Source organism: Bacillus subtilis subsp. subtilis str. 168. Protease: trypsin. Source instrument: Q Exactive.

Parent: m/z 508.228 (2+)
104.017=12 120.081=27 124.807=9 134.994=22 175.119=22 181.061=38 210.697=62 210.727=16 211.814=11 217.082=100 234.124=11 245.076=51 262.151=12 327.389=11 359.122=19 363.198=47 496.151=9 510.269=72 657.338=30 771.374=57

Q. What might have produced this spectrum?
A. DENFFTSR
Reliability: secure

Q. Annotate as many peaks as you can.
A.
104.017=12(?) 120.081=27(Imm-F) 124.807=9(?) 134.994=22(?) 175.119=22(y1) 181.061=38(?) 210.697=62(?) 210.727=16(?) 211.814=11(?) 217.082=100(a2) 234.124=11(?) 245.076=51(b2) 262.151=12(y2) 327.389=11(?) 359.122=19(b3) 363.198=47(y3) 496.151=9(?) 510.269=72(y4) 657.338=30(y5) 771.374=57(y6)

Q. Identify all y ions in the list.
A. y1, y2, y3, y4, y5 and y6.

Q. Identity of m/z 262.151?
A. The peak at m/z 262.151 belongs to y2, i.e. the last 2 residues (SR), charge 1+.

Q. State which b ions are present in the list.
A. b2 and b3.